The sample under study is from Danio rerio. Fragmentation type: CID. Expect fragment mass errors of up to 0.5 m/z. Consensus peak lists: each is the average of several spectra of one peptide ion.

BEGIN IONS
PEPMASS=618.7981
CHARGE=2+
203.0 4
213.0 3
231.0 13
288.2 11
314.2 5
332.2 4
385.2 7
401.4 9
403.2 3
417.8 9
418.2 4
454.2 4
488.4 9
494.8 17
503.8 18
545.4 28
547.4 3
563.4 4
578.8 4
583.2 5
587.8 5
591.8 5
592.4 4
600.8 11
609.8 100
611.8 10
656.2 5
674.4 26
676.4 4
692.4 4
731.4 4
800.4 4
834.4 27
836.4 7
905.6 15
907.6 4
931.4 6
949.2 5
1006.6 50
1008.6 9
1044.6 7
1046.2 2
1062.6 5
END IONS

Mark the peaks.
288.2 = y2; 401.4 = y3; 488.4 = y4; 545.4 = y5; 674.4 = y6; 834.4 = y7; 417.8 = y7²⁺; 905.6 = y8; 1006.6 = y9; 503.8 = y9²⁺; 231.0 = b2; 332.2 = b3; 403.2 = b4; 563.4 = b5; 692.4 = b6; 836.4 = b8; 1062.6 = b10; 494.8 = y9-H2O²⁺; 314.2 = b3-H2O; 385.2 = b4-H2O; 731.4 = b7-H2O; 931.4 = b9-H2O; 1044.6 = b10-H2O; 609.8 = prec-H2O²⁺

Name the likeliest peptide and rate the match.
TETAC(cam)EGSILR
Match confidence: 0.99
Not ruled out: n/a

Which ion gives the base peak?
The signal at m/z 609.8 is annotated prec-H2O²⁺: the whole peptide after loss of water.

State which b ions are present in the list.
b2, b3, b4, b5, b6, b8 and b10.

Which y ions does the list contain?
y2, y3, y4, y5, y6, y7, y8 and y9.

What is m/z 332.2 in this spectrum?
m/z 332.2 is labelled b3, which refers to the first 3 residues (TET), charge 1+.